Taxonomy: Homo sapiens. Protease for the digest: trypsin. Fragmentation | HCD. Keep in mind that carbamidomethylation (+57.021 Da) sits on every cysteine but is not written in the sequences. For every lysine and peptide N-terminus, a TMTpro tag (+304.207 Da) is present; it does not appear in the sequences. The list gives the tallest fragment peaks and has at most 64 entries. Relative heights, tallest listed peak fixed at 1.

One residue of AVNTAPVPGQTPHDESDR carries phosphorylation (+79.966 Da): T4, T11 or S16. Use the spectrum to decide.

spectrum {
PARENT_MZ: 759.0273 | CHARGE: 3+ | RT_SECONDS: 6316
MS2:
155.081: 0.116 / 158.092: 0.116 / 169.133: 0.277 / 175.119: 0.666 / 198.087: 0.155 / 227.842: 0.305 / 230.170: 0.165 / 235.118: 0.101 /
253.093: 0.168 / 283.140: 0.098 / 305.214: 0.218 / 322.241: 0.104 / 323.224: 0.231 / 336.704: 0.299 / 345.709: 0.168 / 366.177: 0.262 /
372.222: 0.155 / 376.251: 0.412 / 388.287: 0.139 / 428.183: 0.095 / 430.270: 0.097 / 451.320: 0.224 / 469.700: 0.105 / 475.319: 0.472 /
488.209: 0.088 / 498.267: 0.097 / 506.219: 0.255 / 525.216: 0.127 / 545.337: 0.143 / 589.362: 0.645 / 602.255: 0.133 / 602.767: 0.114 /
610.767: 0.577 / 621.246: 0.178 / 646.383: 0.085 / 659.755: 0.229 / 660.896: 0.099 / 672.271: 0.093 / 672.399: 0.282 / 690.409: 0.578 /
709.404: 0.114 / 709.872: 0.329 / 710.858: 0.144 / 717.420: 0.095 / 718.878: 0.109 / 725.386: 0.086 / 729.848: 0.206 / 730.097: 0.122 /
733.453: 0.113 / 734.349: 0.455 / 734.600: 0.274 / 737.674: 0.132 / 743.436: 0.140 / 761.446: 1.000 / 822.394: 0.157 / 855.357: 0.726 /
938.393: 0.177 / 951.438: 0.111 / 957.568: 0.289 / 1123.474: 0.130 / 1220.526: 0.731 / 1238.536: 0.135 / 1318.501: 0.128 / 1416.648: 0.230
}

It sits on T11: AVNTAPVPGQT(ph)PHDESDR. For y4 at 506.219, y5 at 621.246 and y7 at 855.357, T11 gives a match and placement on S16 gives none. The signal assigned to b4 at 690.409, b5 at 761.446 and b7 at 957.568 is compatible with T11 and not with T4.

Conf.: 0.99
Explained peaks:
175.12 → y1
506.22 → y4
621.25 → y5
855.36 → y7
428.18 → y7 2+
1318.50 → y11
659.76 → y11 2+
376.25 → b1
475.32 → b2
589.36 → b3
690.41 → b4
761.45 → b5
957.57 → b7
158.09 → y1-NH3
488.21 → y4-H2O
938.39 → y8-H3PO4
469.70 → y8-H3PO4 2+
1123.47 → y10-H3PO4
1220.53 → y11-H3PO4
610.77 → y11-H3PO4 2+
1416.65 → y13-H3PO4
672.40 → b4-H2O
743.44 → b5-H2O
733.45 → a5
155.08 → int PG
235.12 → int PH
253.09 → int HD
283.14 → int PGQ
305.21 → tag ion